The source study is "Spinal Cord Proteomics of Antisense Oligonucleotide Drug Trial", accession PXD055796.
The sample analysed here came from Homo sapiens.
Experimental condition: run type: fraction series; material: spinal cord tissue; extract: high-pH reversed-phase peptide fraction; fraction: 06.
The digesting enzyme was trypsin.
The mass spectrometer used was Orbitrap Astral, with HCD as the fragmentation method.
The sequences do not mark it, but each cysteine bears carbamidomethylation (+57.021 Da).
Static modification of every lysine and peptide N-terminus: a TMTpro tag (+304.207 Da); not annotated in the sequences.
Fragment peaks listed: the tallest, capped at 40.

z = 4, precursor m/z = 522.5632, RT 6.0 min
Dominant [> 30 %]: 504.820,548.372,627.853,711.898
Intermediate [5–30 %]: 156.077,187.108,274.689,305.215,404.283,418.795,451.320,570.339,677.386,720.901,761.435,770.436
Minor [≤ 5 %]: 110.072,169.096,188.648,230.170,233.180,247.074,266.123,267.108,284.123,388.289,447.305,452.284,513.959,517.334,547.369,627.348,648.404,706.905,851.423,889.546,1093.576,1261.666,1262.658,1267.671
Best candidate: VKGDMDVSVPK
How sure: 99%
Modified residues: only the fixed ones; Chemical formula: C74[13C]21H162N16[15N]6O26S; Precursor mass error: -2.0 ppm; Protein: Neuroblast differentiation-associated protein AHNAK (AHNAK, Q09666); Organism: Homo sapiens; Order not shown by the fragments: none
Peaks accounted for: 548.372 (y2) | 627.853 (b6++) | 504.820 (b4++) | 711.898 (b8-H2O++) | 274.689 (y2++) | 770.436 (b9++) | 451.320 (y1) | 720.901 (b8++) | 761.435 (b9-H2O++) | 570.339 (b5++) | 418.795 (b2++) | 677.386 (b7++) | 305.215 (intact tag) | 187.108 (VS internal) | 404.283 (b1) | 169.096 (VS-H2O internal) | 247.074 (DM internal) | 447.305 (b3++)